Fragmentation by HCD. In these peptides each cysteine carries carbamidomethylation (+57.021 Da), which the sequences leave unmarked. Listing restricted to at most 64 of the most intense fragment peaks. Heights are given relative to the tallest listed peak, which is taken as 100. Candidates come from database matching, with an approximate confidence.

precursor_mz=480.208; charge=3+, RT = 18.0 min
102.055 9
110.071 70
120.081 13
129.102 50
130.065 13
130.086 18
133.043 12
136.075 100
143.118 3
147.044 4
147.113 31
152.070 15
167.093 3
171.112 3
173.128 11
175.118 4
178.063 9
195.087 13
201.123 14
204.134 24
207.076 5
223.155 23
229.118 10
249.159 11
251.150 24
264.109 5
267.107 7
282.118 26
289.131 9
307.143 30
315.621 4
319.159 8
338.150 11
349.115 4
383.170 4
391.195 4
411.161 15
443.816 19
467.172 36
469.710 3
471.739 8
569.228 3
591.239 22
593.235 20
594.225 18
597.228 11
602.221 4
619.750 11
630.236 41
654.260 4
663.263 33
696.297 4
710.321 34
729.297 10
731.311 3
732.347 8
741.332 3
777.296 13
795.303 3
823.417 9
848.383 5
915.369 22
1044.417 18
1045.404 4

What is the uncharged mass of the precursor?
Take the m/z, subtract 1.00728, multiply what remains by 3, and you get 1437.602 Da.

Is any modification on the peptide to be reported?
None to report.

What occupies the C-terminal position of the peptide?
Lysine (K)

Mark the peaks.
[(102.055, "imm. E"), (110.071, "imm. H"), (129.102, "y1-H2O"), (130.086, "y1-NH3"), (133.043, "imm. C(cam)"), (136.075, "imm. Y"), (147.113, "y1"), (167.093, "int(GH-CO)"), (173.128, "a2"), (195.087, "int(GH)"), (201.123, "b2"), (229.118, "int(EV)"), (264.109, "int(SGH-H2O)"), (267.107, "int(HE)"), (282.118, "int(SGH)"), (289.131, "y2-H2O"), (307.143, "y2"), (315.621, "y4^2"), (411.161, "int(SGHE)"), (467.172, "y3"), (591.239, "y9^2"), (619.750, "y10^2"), (630.236, "y4"), (654.260, "y11-H2O^2"), (663.263, "y11^2"), (915.369, "y7"), (1044.417, "y8")]

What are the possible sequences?
LSGHEGEVYCCK
Confidence: 0.99

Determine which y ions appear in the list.
y1, y2, y3, y4, y7, y8, y9, y10 and y11.

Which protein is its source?
U5 small nuclear ribonucleoprotein 40 kDa protein (SNRNP40, Q96DI7), residues 62 to 73.

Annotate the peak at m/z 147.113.
What appears at m/z 147.113 is y1, namely the last residue (K), charge 1+.

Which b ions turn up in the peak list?
b2.